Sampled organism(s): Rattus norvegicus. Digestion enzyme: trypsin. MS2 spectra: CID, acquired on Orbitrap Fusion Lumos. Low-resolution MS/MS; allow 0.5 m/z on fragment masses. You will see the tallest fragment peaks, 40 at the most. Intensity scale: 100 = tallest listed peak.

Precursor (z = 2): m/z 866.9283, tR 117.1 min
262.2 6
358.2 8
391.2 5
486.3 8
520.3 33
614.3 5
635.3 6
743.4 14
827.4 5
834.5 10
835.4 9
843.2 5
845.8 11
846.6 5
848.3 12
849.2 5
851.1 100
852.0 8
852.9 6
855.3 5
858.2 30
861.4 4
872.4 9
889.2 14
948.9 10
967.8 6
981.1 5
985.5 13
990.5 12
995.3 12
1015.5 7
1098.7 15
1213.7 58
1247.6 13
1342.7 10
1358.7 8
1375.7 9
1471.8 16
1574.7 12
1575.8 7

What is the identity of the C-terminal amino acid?
That is arginine (R).

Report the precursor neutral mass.
1731.842 Da, obtained as 2 × (m/z − 1.00728).

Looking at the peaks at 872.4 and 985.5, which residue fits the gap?
Gap 113.1: leucine or isoleucine (L/I), residue mass 113.1.

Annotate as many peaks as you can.
y2 +SR (262.2); y3 +E (391.2); y4 +E (520.3); y5 +D (635.3); y7 +LL (861.4); y8 +E (990.5); y11 +GAE (1247.6); y12 +Q (1375.7); b1 +[TMT6plex]-Q (358.2); b2 +Q (486.3); b4 +GA (614.3); b5 +E (743.4); b6 +E (872.4); b7 +L (985.5); b8 +L (1098.7); b9 +D (1213.7); b10 +E (1342.7); b11 +E (1471.8); y12-NH3 (1358.7); precursor-H2O++ (858.2)

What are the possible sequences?
- [TMT6plex]-QQGAEELLDEESR (0.99)

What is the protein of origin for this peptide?
Coiled-coil domain-containing protein 93 (Ccdc93, Q5BJT7), residues 185 to 197.

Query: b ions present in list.
b1, b2, b4, b5, b6, b7, b8, b9, b10 and b11.

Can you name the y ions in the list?
y2, y3, y4, y5, y7, y8, y11 and y12.

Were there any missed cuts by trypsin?
Zero missed sites.